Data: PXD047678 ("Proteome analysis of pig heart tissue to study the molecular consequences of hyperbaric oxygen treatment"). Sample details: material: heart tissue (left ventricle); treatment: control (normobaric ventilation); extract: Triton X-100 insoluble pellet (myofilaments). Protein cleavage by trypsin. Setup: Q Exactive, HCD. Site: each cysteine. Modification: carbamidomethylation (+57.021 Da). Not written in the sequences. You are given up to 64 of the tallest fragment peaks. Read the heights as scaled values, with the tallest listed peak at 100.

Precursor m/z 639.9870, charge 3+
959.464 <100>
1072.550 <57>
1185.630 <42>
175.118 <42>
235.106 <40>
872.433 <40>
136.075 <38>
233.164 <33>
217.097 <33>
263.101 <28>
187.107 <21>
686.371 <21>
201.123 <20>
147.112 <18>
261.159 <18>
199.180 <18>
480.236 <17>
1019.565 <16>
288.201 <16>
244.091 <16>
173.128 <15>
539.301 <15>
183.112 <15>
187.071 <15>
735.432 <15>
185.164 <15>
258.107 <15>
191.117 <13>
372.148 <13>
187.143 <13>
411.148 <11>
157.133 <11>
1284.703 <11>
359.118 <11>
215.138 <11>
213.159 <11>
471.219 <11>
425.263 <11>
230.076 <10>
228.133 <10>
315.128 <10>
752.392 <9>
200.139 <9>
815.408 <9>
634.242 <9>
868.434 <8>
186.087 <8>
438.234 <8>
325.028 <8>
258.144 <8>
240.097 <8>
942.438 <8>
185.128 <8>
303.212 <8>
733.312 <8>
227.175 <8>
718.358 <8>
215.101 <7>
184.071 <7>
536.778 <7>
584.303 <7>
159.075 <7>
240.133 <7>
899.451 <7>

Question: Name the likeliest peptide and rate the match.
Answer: FDGGEQVLLSGEFNHLR (confidence 0.99)

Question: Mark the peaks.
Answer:
175.118	y1 +R
288.201	y2 +L
425.263	y3 +H
539.301	y4 +N
686.371	y5 +F
815.408	y6 +E
872.433	y7 +G
959.464	y8 +S
480.236	y8++
1072.550	y9 +L
536.778	y9++
1185.630	y10 +L
1284.703	y11 +V
263.101	b2 +FD
634.242	b6
733.312	b7 +V
235.106	a2
159.075	int GE-CO
173.128	int LS-CO
183.112	int LS-H2O
185.164	int VL-CO
187.071	int GE
199.180	int LL-CO
200.139	int QV-CO
201.123	int LS
213.159	int VL
227.175	int LL
228.133	int QV
230.076	int DGG
240.097	int EQ-H2O
240.133	int LSG-H2O
244.091	int GGE
258.107	int EQ
258.144	int LSG
315.128	int GEQ
359.118	int DGGE
372.148	int GGEQ

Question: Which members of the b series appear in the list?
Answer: b2, b6 and b7.

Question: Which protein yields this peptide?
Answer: 2,4-dienoyl-CoA reductase [(3E)-enoyl-CoA-producing], mitochondrial (DECR1, A0A4X1UDE2), residues 323 to 339 (other genes whose proteins hold it: 1).

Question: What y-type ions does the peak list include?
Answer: y1, y2, y3, y4, y5, y6, y7, y8, y9, y10 and y11.

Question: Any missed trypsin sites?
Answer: None.